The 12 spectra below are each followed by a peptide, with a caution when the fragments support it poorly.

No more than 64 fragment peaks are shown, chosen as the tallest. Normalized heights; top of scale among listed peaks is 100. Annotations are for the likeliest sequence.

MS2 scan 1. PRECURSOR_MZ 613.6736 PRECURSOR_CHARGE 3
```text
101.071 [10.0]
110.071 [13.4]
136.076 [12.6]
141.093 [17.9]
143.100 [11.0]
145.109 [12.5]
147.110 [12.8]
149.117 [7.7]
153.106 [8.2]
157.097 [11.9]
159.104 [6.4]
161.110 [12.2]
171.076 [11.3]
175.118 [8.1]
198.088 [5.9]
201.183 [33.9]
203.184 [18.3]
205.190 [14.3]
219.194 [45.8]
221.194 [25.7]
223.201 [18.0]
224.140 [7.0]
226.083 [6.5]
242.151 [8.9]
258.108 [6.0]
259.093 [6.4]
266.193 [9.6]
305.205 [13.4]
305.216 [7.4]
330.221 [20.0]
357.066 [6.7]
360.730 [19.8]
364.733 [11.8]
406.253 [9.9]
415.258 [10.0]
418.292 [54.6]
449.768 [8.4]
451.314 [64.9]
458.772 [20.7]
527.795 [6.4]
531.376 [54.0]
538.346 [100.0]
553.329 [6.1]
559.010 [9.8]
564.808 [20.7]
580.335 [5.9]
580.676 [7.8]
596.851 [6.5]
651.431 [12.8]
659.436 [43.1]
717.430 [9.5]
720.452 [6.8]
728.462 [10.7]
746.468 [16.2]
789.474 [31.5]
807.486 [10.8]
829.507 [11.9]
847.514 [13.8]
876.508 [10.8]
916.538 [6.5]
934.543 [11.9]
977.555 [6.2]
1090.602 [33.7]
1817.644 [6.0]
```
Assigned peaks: 101.071 imm(Q); 242.151 int(LQ); 305.216 whole tag; 360.730 y4-H3PO4++; 418.292 b1+; 451.314 y1+; 531.376 b2+; 538.346 y2+; 651.431 y3+; 659.436 b3+; 720.452 y4-H3PO4+; 728.462 b4-H2O+; 746.468 b4+; 807.486 y5-H3PO4+; 829.507 b5-H2O+; 847.514 b5+; 916.538 b6-H2O+; 934.543 b6+; 1090.602 b8-H3PO4+
Best candidate: [iTRAQ8plex]-LLQSTSSS[Phospho]LSK[iTRAQ8plex]
P(correct): 0.80
Lower-ranked matches: [iTRAQ8plex]-LLQSTSS[Phospho]SLSK[iTRAQ8plex] (0.10)
The doubt is over which residue is modified.

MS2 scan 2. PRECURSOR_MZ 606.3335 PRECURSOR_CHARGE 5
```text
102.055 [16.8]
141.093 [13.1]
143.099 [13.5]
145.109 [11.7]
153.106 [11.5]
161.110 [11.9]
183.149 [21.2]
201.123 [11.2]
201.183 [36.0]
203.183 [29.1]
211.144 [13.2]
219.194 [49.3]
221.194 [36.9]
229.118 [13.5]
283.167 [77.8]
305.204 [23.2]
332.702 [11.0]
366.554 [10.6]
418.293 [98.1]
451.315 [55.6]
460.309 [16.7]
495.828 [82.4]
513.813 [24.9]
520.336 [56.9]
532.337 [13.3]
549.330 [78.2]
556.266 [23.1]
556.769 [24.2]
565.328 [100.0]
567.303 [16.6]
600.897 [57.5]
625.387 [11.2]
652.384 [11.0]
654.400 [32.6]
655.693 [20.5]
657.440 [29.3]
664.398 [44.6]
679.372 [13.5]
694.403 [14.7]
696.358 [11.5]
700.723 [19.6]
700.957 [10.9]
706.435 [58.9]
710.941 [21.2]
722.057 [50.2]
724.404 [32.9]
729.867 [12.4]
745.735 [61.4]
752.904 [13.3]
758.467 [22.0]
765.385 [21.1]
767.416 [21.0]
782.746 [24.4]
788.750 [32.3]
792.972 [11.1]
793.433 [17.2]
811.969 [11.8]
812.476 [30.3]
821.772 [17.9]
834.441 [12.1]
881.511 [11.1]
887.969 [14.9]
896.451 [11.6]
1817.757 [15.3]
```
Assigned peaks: 102.055 imm(E); 418.293 b1+; 451.315 y1+; 565.328 b2+; 625.387 y6-NH3++; 655.693 y12+++; 664.398 b3+; 679.372 y13+++; 706.435 y4+; 722.057 y15+++; 745.735 y16+++; 788.750 y17+++; 793.433 b4+; 812.476 y9++; 821.772 y18+++
Best candidate: [iTRAQ8plex]-LM[Oxidation]VEAGAAGM[Oxidation]HLEDQK[iTRAQ8plex]PGTK[iTRAQ8plex]
P(correct): 0.99
Calculated mass: 3026.6297 Da
Precursor error: +0.5 ppm
Order taken from the database: G6-A7, G9-H11, L12-K16, P17-T19

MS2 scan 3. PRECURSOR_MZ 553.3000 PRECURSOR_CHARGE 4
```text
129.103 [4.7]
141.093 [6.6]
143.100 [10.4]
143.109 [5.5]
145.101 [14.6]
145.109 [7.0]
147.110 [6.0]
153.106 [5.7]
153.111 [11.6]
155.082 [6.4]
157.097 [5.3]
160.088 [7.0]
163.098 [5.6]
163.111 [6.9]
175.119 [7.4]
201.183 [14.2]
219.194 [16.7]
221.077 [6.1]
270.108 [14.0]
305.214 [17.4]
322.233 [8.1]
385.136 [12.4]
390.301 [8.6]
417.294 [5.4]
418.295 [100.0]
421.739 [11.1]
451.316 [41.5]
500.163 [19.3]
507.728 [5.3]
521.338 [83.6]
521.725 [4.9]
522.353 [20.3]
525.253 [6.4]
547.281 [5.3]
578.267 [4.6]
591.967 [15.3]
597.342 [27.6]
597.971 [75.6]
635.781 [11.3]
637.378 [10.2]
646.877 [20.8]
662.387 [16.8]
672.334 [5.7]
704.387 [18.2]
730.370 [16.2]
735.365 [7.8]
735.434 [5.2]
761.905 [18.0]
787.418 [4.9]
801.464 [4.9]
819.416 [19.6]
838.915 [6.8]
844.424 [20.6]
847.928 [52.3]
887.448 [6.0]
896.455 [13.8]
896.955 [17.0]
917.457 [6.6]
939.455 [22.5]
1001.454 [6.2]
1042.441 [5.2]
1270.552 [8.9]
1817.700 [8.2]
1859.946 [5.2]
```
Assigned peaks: 155.082 int(PG); 270.108 int(PGD); 305.214 whole tag; 385.136 int(PGDD); 390.301 a1+; 418.295 b1+; 451.316 y1+; 500.163 int(PGDDD); 522.353 y2+; 597.342 y8++; 597.971 y14+++; 637.378 y3+; 646.877 y9++; 704.387 y10++; 730.370 b11++; 761.905 y11++; 819.416 y12++; 838.915 y13-H2O++; 844.424 b13++; 847.928 y13++; 887.448 y14-H2O++; 896.455 y14++; 896.955 y14++ 13C; 917.457 b6+
Best candidate: [iTRAQ8plex]-LPGDDDVTRGELDAK[iTRAQ8plex] picked at isotope +1
P(correct): 0.99
Calculated mass: 2208.1847 Da
Order taken from the database: T8-E11

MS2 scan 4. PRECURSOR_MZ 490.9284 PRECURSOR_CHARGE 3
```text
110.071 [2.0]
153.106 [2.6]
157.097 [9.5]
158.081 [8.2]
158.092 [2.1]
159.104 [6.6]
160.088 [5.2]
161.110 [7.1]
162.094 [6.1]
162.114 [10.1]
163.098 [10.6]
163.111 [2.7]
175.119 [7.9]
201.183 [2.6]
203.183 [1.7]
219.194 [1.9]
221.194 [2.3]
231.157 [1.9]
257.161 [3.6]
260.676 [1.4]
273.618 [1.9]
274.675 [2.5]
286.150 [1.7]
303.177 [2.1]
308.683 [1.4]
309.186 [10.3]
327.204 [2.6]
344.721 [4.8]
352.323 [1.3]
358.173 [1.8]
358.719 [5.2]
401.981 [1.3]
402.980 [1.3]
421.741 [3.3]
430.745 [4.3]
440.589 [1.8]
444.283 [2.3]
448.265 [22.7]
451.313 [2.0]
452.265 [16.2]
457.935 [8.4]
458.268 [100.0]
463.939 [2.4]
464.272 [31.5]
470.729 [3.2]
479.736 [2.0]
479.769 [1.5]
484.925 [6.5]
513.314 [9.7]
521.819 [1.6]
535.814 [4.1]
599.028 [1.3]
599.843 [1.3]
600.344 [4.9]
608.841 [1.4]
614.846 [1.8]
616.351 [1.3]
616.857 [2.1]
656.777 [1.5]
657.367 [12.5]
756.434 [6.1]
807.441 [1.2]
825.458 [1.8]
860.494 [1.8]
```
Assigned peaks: 157.097 int(VG); 158.092 y1-NH3+; 175.119 y1+; 231.157 b1++; 257.161 y4++; 274.675 b2++; 286.150 y2-NH3+; 303.177 y2+; 309.186 b3-H3PO4++; 358.173 b3++; 358.719 b4-H3PO4++; 430.745 b6-H3PO4++; 458.268 precursor-H3PO4+++; 470.729 b6-H2O++; 479.736 b6++; 484.925 precursor-H2O+++; 513.314 y4+; 535.814 b8-H3PO4++; 599.843 b9-H3PO4++; 600.344 y5+; 657.367 y6+; 756.434 y7+; 825.458 y8-H3PO4+; 860.494 b6-H3PO4+
Best candidate: [iTRAQ8plex]-RSS[Phospho]VGSPLQR
P(correct): 0.85
Lower-ranked matches: [iTRAQ8plex]-RS[Phospho]SVGSPLQR (0.15)
The doubt is over which residue is modified.
Calculated mass: 1469.7658 Da
Precursor error: -1.7 ppm
Order taken from the database: P7-L8

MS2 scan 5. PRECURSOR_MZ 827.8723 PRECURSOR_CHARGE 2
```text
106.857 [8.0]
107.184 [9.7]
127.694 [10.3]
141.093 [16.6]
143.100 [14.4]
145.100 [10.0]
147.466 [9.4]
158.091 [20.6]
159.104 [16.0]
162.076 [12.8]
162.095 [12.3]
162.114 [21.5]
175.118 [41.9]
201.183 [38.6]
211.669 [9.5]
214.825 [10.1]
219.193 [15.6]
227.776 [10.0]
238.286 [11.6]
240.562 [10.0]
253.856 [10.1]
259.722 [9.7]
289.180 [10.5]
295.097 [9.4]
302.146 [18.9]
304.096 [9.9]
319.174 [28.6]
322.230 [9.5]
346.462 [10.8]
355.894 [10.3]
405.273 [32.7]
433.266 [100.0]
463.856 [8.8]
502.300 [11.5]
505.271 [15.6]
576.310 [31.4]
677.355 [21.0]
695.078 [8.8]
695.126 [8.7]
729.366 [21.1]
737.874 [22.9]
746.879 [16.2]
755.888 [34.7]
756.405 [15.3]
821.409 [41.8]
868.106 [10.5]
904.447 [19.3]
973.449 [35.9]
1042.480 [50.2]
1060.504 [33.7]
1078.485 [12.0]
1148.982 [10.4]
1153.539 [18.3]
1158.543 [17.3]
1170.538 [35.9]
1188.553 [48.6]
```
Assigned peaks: 158.091 y1-NH3+; 175.118 y1+; 302.146 y3-NH3+; 319.174 y3+; 405.273 a1+; 433.266 b1+; 505.271 y5+; 576.310 y6+; 677.355 y7+; 821.409 y9+; 904.447 y10-CH4SO+
Best candidate: [iTRAQ8plex]-QS[Phospho]SM[Oxidation]GSTASVSGR
P(correct): 0.65
Lower-ranked matches: [iTRAQ8plex]-QSS[Phospho]M[Oxidation]GSTASVSGR (0.30)
The doubt is over which residue is modified.

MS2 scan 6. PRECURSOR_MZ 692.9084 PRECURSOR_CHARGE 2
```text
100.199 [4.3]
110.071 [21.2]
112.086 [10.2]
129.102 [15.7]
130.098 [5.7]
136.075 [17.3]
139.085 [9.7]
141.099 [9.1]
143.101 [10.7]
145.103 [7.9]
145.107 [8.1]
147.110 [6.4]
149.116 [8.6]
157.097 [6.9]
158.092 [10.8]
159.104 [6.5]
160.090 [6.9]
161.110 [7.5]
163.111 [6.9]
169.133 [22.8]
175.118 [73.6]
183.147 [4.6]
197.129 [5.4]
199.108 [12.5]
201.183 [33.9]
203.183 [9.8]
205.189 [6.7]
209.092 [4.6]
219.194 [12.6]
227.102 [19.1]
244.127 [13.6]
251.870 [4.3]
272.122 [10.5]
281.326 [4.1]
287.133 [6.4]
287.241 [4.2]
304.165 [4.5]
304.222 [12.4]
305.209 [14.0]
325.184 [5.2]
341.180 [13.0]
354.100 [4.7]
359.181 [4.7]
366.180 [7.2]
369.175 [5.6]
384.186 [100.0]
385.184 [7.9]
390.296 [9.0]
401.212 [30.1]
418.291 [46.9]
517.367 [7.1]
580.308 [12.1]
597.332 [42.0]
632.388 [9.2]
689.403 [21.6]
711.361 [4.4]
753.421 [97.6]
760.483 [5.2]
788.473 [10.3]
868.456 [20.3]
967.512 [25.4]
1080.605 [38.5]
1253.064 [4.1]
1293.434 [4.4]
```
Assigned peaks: nothing assigned
Best candidate: no confident match

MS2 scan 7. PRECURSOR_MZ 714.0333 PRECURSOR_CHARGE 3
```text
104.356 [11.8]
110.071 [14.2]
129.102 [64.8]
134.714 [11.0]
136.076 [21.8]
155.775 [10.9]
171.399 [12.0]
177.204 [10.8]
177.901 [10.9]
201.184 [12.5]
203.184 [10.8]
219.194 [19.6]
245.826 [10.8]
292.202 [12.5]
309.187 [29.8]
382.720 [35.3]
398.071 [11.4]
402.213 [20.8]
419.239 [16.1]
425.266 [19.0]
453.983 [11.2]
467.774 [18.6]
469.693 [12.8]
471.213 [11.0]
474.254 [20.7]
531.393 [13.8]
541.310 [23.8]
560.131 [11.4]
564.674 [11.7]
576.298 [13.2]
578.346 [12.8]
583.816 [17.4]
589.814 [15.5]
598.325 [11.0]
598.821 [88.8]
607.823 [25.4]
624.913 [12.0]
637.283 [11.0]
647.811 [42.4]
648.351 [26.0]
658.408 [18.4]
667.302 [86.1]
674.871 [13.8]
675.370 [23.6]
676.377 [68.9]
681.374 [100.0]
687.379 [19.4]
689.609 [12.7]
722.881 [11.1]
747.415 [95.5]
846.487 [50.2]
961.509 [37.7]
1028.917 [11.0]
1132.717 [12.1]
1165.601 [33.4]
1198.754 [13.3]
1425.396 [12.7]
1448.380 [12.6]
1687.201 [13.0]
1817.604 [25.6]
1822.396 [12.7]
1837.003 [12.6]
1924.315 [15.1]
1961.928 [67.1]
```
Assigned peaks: 309.187 b3-H3PO4++; 382.720 b4-H3PO4++; 402.213 y3-NH3+; 419.239 y3+; 467.774 b6-H3PO4++; 541.310 b7-H3PO4++; 598.821 b8-H3PO4++; 647.811 b8++; 648.351 b9-H3PO4++; 676.377 y6+; 681.374 precursor-H3PO4+++; 747.415 y7+; 846.487 y8+; 961.509 y9+; 1165.601 y11+
Best candidate: [iTRAQ8plex]-RSS[Phospho]FLGFDVAGSLPFR
P(correct): 0.75
Lower-ranked matches: [iTRAQ8plex]-RS[Phospho]SFLGFDVAGSLPFR (0.25)
The doubt is over which residue is modified.

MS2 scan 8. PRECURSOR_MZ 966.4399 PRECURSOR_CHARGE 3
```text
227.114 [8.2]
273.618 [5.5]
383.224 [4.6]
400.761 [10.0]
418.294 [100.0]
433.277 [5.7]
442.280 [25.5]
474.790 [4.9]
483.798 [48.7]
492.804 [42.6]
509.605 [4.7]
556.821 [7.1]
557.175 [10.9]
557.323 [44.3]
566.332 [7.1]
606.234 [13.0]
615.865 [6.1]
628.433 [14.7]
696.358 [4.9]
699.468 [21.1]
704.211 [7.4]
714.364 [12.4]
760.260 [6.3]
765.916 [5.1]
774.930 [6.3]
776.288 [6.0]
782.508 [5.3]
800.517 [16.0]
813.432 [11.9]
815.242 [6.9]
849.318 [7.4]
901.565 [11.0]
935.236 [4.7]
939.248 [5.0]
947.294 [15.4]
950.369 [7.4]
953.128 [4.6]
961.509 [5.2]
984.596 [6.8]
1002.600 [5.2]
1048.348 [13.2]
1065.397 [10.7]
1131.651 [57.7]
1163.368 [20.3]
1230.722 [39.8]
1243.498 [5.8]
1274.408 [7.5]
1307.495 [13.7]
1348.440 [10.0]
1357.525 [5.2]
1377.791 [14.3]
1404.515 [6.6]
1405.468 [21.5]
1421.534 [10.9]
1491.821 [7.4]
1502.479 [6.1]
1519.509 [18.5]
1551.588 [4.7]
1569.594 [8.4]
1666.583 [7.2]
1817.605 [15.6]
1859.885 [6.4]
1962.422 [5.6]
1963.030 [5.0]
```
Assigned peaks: nothing assigned
Best candidate: none found

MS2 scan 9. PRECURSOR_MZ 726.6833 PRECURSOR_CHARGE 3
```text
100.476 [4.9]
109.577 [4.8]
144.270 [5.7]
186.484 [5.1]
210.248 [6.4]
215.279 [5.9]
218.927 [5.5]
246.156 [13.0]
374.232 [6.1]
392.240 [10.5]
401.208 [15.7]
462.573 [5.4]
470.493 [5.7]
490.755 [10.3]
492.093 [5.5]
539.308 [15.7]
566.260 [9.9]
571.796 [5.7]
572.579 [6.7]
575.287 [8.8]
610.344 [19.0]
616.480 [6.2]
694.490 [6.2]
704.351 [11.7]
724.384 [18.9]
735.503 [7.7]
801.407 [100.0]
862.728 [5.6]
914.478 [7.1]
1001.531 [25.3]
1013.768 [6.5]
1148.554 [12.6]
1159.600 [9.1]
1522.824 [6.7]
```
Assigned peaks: 246.156 y2+; 392.240 b1+; 401.208 y7++; 539.308 b2+; 571.796 y11-NH3++; 610.344 b3+; 704.351 y6+; 724.384 b4+; 801.407 y7+; 914.478 y8+; 1001.531 y9+; 1159.600 y11+
Best candidate: [iTRAQ8plex]-SFANQS[Phospho]SASLPTVEEAR
P(correct): 0.75
Lower-ranked matches: [iTRAQ8plex]-SFANQSS[Phospho]ASLPTVEEAR (0.20)
The doubt is over which residue is modified.

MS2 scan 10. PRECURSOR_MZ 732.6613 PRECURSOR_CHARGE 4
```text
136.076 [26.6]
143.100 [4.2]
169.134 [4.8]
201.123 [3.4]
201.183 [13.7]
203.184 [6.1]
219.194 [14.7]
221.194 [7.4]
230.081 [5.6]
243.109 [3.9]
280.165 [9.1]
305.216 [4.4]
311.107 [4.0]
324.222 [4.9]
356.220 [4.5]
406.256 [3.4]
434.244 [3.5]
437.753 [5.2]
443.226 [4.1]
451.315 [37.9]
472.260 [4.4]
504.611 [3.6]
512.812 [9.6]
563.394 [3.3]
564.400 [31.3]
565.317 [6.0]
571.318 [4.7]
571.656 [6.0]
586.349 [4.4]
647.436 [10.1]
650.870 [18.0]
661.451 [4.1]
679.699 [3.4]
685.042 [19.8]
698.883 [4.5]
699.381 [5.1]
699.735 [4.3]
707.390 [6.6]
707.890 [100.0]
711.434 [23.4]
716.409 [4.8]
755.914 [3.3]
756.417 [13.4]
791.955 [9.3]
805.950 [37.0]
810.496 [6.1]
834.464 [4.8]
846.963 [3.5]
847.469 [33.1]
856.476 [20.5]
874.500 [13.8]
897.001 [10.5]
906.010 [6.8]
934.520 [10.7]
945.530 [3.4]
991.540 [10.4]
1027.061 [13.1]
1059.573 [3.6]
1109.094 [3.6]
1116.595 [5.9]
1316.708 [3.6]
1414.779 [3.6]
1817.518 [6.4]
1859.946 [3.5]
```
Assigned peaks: 136.076 imm(Y); 201.123 int(VT); 243.109 int(GNA); 305.216 whole tag; 311.107 int(YM[Oxidation]); 324.222 y3-CH4SO++; 356.220 y3++; 406.256 b1+; 437.753 y4++; 451.315 y1+; 512.812 b4++; 564.400 y2+; 586.349 b5++; 647.436 y3-CH4SO+; 650.870 b6++; 698.883 b7-H2O++; 699.381 b7-NH3++; 707.890 b7++; 711.434 y3+; 716.409 precursor-CH4SO++++; 756.417 b8++; 805.950 b9++; 810.496 y4-CH4SO+; 847.469 b10-H2O++; 856.476 b10++; 874.500 y4+; 897.001 b11-H2O++; 906.010 b11++; 934.520 b12++; 945.530 y5+; 991.540 b13++; 1027.061 b14++; 1059.573 y6+; 1116.595 y7+; 1316.708 y9+; 1414.779 b7+
Best candidate: [iTRAQ8plex]-TGK[iTRAQ8plex]EFENPVTVGNAYM[Oxidation]LK[iTRAQ8plex] picked at isotope +1
P(correct): 0.99
Calculated mass: 2925.6038 Da
Order taken from the database: G2-E4

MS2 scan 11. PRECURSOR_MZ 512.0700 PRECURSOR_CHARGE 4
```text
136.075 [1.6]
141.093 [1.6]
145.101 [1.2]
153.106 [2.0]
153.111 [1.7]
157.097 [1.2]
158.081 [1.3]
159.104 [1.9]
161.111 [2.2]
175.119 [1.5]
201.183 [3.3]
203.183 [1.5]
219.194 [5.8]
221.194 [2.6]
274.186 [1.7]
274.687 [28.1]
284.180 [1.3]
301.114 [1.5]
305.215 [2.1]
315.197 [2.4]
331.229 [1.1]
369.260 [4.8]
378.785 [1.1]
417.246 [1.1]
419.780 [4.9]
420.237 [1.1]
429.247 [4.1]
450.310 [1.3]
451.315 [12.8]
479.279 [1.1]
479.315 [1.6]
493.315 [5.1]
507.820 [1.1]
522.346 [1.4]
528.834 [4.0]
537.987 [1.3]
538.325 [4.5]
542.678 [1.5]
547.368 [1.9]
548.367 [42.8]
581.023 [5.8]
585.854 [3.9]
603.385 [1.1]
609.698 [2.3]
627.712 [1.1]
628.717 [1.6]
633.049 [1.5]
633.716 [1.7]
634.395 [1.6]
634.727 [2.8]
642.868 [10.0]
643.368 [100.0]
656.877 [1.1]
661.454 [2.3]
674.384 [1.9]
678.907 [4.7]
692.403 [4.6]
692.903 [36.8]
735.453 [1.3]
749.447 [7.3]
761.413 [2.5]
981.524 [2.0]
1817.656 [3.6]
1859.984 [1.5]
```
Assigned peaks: 274.687 y2++; 301.114 int(AND); 305.215 whole tag; 331.229 y3++; 369.260 b1++; 419.780 b2++; 451.315 y1+; 493.315 b3++; 528.834 b4++; 548.367 y2+; 585.854 b5++; 643.368 b6++; 661.454 y3+; 692.903 b7++; 749.447 b8++
Best candidate: [iTRAQ8plex]-K[iTRAQ8plex]TFANDVLPK[iTRAQ8plex]
P(correct): 0.99
Calculated mass: 2044.2449 Da
Precursor error: +2.9 ppm
Order taken from the database: none

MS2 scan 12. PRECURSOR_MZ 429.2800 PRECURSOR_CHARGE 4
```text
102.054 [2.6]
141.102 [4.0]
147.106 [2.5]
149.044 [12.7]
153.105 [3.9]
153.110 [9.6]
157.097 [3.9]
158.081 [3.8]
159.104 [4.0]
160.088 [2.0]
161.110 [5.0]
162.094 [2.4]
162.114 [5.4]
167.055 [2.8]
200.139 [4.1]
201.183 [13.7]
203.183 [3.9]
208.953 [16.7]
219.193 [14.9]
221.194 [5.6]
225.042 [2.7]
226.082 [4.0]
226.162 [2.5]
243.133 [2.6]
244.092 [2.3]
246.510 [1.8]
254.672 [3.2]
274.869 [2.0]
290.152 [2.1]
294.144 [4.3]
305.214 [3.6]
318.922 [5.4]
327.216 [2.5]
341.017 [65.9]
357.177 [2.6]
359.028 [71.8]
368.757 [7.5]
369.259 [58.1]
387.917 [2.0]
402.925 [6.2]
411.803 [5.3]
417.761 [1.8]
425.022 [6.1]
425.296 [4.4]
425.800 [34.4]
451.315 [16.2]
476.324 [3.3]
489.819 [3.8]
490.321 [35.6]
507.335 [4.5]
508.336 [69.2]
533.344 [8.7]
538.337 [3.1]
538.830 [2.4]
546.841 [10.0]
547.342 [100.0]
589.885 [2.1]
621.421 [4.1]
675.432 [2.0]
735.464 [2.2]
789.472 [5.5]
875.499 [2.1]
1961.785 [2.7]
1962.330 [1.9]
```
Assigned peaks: 102.054 imm(E); 226.082 int(EN-H2O); 226.162 y1++; 243.133 int(IE); 244.092 int(EN); 254.672 y2++; 305.214 whole tag; 357.177 int(IEN); 369.259 b1++; 425.022 precursor-NH3++++; 425.800 b2++; 451.315 y1+; 490.321 b3++; 508.336 y2+; 538.337 b4-H2O++; 538.830 b4-NH3++; 547.342 b4++; 621.421 y3+; 735.464 y4+
Best candidate: [iTRAQ8plex]-K[iTRAQ8plex]IENIGK[iTRAQ8plex]
P(correct): 0.99
Calculated mass: 1713.0917 Da
Precursor error: -0.5 ppm
Order taken from the database: none

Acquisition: The sample material stems from Phaeodactylum tricornutum. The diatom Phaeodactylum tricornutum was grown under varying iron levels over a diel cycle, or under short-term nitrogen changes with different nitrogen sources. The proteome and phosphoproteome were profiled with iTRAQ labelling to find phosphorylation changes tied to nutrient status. The instrument was LTQ Orbitrap Velos.